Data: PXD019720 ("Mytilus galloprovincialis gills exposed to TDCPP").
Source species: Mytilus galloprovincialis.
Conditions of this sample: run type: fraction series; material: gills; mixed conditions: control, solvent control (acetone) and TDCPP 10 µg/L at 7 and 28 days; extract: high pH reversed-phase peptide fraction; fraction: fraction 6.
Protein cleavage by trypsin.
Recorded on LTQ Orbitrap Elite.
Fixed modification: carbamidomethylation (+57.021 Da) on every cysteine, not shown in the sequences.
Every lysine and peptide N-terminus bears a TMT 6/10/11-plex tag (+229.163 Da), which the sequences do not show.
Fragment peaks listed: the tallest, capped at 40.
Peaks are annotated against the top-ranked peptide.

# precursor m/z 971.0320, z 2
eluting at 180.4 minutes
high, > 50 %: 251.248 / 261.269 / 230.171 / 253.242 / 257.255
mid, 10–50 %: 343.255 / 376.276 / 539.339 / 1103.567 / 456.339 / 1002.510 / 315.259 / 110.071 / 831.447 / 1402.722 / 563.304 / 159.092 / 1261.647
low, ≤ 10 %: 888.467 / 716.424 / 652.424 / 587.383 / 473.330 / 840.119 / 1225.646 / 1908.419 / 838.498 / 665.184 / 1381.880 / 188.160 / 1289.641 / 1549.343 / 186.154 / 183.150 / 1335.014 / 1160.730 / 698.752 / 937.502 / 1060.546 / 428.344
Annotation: 376.276 -> y1, 539.339 -> y2, 652.424 -> y3, 838.498 -> y4, 1225.646 -> y8, 343.255 -> b1, 456.339 -> b2, 587.383 -> b3, 716.424 -> b4, 831.447 -> b5, 888.467 -> b6, 1002.510 -> b7, 1103.567 -> b8, 1289.641 -> b9, 1402.722 -> b10, 315.259 -> a1, 428.344 -> a2, 1261.647 -> a9, 159.092 -> immonium W, 230.171 -> tag ion
Candidates:
#1 LLMEDGNTWLYK (very strong, 99%)
Formula: C84[13C]8H143N17[15N]2O24S; Calculated mass: 1940.0483 Da; Share of listed intensity explained: 43%; Bond coverage: 11 of 11; Observed mass: 1940.049 Da; Residues whose order the peaks leave open: none